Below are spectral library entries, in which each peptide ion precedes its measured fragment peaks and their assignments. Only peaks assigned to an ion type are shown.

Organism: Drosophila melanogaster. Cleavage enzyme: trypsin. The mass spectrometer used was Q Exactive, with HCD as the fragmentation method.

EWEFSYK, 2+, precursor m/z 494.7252
102.055   88 <a1>
120.081   47 <imm F>
129.102   80 <y1-H2O>
130.086   46 <y1-NH3>
136.076   73 <imm Y>
147.113   100 <y1>
159.092   23 <imm W>
288.135   24 <a2>
298.118   78 <b2-H2O>
310.176   72 <y2>
346.139   21 <int. EFS-H2O>
364.149   10 <int. EFS>
397.207   93 <y3>
427.162   11 <b3-H2O>
544.277   77 <y4>
655.308   40 <y5-H2O>
673.318   65 <y5>
How sure: very strong